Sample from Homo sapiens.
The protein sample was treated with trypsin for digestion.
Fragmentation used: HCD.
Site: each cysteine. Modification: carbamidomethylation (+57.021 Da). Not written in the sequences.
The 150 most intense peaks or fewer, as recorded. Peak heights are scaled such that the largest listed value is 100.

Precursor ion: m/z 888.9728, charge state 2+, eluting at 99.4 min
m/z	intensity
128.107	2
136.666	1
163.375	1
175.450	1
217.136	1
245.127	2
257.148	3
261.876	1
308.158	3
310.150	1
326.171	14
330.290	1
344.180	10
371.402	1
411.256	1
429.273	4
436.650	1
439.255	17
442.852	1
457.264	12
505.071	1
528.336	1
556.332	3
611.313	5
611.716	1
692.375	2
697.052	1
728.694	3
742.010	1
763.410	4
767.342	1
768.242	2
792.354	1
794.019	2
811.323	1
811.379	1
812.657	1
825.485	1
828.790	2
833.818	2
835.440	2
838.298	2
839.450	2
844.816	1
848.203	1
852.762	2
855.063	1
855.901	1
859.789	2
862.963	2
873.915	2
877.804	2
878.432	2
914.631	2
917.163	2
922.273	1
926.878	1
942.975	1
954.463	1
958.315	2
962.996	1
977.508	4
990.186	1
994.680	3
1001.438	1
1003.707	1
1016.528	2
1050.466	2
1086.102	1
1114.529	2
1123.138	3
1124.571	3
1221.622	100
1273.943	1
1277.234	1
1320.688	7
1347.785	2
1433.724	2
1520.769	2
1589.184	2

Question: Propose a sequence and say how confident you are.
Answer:
#1 [Acetyl]-LTSLVPFVDAFQLER: 0.90

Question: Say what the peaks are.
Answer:
y10 1221.62
b4-H2O 439.26
b3-H2O 326.17
b4 457.26
b3 344.18
y11 1320.69
y10^2 611.31
y8 977.51
y6 763.41
y9 1124.57
b2 257.15
b5 556.33
y7 878.43
a1 128.11
internal PF 245.13
y5 692.38
a5 528.34

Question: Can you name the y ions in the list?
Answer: y5, y6, y7, y8, y9, y10 and y11.

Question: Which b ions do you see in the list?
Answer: b2, b3, b4 and b5.

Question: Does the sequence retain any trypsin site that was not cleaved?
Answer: Zero.

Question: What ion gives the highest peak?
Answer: m/z 1221.622 is y10: the last 10 residues (PFVDAFQLER), charge 1+.